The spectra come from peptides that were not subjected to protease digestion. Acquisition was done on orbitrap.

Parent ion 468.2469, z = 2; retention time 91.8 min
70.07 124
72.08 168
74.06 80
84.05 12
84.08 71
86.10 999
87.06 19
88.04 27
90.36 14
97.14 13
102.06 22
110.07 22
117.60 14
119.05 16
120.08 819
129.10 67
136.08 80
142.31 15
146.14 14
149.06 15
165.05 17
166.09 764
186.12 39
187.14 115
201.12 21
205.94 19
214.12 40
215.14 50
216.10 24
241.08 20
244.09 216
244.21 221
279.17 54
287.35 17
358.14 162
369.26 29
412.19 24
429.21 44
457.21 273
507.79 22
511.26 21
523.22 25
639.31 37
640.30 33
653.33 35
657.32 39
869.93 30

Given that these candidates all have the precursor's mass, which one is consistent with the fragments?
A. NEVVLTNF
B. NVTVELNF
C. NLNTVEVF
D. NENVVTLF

The answer is NENVVTLF, option D. The b and y ion matches total 2 for A, 2 for B, 1 for C and 6 for D.

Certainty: 95%
Peak annotations: imm. V 72.08; imm. T 74.06; imm. E-H2O 84.05; imm. L/I 86.10; a1 87.06; imm. E 102.06; imm. F 120.08; y1 166.09; internal NV-CO 186.12; internal TL-CO 187.14; internal VT 201.12; internal NV 214.12; internal TL 215.14; a2 216.10; b2 244.09; y2 279.17; b3 358.14; a4 429.21; b4 457.21; b6-H2O 639.31; b6-NH3 640.30; b6 657.32